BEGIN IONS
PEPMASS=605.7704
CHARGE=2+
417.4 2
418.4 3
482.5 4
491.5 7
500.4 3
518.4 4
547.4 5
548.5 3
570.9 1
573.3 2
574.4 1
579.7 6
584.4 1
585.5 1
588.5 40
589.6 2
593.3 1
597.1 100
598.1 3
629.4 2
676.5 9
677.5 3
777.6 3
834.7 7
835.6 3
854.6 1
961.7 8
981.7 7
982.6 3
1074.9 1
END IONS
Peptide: QTFGTEENER (confident, 99%)
Theoretical neutral mass: 1209.5262 Da
Error: +0.0 ppm
Share of listed intensity explained: 68%
Cleavages seen: 6 of 9
Order not shown by the fragments: Q1-T2, N8-R10
Assigned peaks:
  417.4 b4-NH3
  418.4 y3
  482.5 y8-H2O^2
  491.5 y8^2
  518.4 b5-NH3
  547.4 y4
  597.1 precursor-H2O^2
  676.5 y5
  677.5 y5 M+1
  777.6 y6
  834.7 y7
  835.6 y7 M+1
  981.7 y8
  982.6 y8 M+1

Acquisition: organism=Selaginella moellendorffii. Sample conditions: run type: fraction series; material: green tissue; extract: native protein extract, size exclusion chromatography; fraction: SEC fraction 20. Proteins were cut into peptides with trypsin. The mass spectrometer used for acquisition was Orbitrap Fusion Lumos. Expect fragment mass errors of up to 0.5 m/z.